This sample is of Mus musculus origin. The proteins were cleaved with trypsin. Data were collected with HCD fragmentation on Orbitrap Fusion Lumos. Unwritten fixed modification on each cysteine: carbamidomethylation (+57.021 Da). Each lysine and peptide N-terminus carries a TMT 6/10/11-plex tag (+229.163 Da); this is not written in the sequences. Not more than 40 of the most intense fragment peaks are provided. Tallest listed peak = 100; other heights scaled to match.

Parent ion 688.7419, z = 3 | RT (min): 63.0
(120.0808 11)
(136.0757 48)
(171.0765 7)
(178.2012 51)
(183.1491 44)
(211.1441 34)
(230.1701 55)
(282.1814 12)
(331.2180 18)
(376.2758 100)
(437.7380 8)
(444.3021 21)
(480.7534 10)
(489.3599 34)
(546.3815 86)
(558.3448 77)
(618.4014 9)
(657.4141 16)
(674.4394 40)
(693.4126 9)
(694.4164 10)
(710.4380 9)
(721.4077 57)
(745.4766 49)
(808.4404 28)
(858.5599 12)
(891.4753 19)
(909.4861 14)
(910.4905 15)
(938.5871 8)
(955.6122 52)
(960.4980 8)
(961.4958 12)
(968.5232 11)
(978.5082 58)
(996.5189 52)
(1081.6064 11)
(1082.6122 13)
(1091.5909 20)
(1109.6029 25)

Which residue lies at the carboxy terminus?
Lysine, written K.

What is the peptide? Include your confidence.
TINYSTSLPLAQGIK [99%]

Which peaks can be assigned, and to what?
136.08 (Imm-Y), 183.15 (internal-LP-CO), 211.14 (internal-LP), 230.17 (cleaved tag), 282.18 (internal-PLA), 331.22 (b1), 376.28 (y1), 444.30 (b2), 489.36 (y2), 546.38 (y3), 558.34 (b3), 657.41 (y4-NH3), 674.44 (y4), 693.41 (a4), 721.41 (b4), 745.48 (y5), 808.44 (b5), 858.56 (y6), 891.48 (b6-H2O), 909.49 (b6), 910.49 (b6 13C), 938.59 (y7-NH3), 955.61 (y7), 968.52 (a7), 978.51 (b7-H2O), 996.52 (b7), 1081.61 (a8), 1082.61 (a8 13C), 1091.59 (b8-H2O), 1109.60 (b8)

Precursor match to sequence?
That is an error of +0.3 ppm, since the calculated m/z is 688.7417.